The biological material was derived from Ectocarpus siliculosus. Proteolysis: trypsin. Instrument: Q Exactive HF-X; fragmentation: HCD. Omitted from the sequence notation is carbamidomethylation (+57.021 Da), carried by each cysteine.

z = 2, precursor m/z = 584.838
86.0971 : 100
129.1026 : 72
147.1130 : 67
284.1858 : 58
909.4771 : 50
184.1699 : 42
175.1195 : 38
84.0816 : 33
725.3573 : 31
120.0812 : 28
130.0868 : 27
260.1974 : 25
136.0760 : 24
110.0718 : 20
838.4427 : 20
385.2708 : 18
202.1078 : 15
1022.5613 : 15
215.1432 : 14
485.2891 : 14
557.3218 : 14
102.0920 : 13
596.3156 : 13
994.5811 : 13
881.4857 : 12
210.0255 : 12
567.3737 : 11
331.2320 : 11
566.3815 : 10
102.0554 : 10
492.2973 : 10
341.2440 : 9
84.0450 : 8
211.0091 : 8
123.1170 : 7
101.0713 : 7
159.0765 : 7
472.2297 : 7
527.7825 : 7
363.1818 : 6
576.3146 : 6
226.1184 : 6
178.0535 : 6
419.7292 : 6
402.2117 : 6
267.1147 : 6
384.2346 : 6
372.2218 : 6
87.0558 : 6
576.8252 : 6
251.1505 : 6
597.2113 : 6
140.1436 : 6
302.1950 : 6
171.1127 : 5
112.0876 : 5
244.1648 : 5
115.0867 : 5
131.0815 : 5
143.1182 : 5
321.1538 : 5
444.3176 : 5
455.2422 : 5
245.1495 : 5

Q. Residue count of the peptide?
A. Its length is 10 residues.

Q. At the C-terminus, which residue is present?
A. That is lysine (K).

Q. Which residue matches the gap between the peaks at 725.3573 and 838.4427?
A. A residue mass of 113.0841, that of leucine or isoleucine (L/I), matches the observed gap of 113.0854.

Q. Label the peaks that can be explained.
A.
- 147.1130: y1+ +K
- 260.1974: y2+ +I
- 331.2320: y3+ +A
- 444.3176: y4+ +L
- 384.2346: b3+ +RLN
- 596.3156: b5+ +PD
- 725.3573: b6+ +Q(deam)
- 363.1818: b6++
- 838.4427: b7+ +L
- 909.4771: b8+ +A
- 455.2422: b8++
- 1022.5613: b9+ +I
- 129.1026: y1-H2O+
- 130.0868: y1-NH3+
- 881.4857: a8+
- 84.0816: imm. K-NH3
- 86.0971: imm. L/I
- 87.0558: imm. N
- 112.0876: imm. R-NH3

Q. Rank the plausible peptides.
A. RLNPDQ(deam)LAIK
Match confidence: secure

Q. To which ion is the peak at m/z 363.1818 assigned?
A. m/z 363.1818 is assigned as b6++, that is, the first 6 residues (RLNPDQ), charge 2+.

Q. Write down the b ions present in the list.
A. b3, b5, b6, b7, b8 and b9.